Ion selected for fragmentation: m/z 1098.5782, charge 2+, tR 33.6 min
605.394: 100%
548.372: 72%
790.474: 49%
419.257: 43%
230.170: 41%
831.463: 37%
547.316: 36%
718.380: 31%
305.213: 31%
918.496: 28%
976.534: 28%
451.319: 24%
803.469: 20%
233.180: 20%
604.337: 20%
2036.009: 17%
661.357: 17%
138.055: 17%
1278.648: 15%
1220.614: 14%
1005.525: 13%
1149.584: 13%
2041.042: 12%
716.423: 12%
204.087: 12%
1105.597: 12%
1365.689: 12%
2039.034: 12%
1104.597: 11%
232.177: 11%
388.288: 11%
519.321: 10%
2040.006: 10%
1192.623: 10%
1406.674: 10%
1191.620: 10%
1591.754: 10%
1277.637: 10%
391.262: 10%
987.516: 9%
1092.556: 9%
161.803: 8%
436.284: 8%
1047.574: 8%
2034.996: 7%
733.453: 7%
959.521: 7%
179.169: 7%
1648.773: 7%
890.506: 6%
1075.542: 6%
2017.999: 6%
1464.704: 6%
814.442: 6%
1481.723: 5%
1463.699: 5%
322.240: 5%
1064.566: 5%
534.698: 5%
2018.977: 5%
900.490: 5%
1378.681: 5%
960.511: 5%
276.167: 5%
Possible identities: {"[TMTpro]-NQGGGLSSSGAGEGQGPK[TMTpro]": "very strong"}
Theoretical neutral mass: 2195.1428 Da
Mass error: -0.4 ppm
Protein: Bifunctional glutamate/proline--tRNA ligase (EPRS1, P07814)
Position in protein: 992-1009
Observed mass: 2195.142 Da
Peak labels: 305.213 [tag ion], 391.262 [a1+], 419.257 [b1+], 451.319 [y1+], 519.321 [a2+], 547.316 [b2+], 548.372 [y2+], 604.337 [b3+], 605.394 [y3+], 661.357 [b4+], 716.423 [y4-NH3+], 718.380 [b5+], 733.453 [y4+], 790.474 [y5+], 803.469 [a6+], 814.442 [b6-NH3+], 831.463 [b6+], 890.506 [a7+], 900.490 [b7-H2O+], 918.496 [b7+], 959.521 [y7-NH3+], 976.534 [y7+], 987.516 [b8-H2O+], 1005.525 [b8+], 1047.574 [y8+], 1064.566 [a9+], 1075.542 [b9-NH3+], 1092.556 [b9+], 1104.597 [y9+], 1105.597 [y9+ iso1], 1149.584 [b10+], 1191.620 [y10+], 1192.623 [a11+], 1220.614 [b11+], 1277.637 [b12+], 1278.648 [y11+], 1365.689 [y12+], 1378.681 [a13+], 1406.674 [b13+], 1463.699 [b14+], 1464.704 [b14+ iso1], 1591.754 [b15+], 1648.773 [b16+]

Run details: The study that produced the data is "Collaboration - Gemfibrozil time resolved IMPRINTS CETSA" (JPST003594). The sample was prepared from Homo sapiens. Sample details: strain: PC3; fraction: 7. The peptides come from proteins digested with trypsin. Peptides were fragmented with HCD and the spectra were recorded on Q Exactive.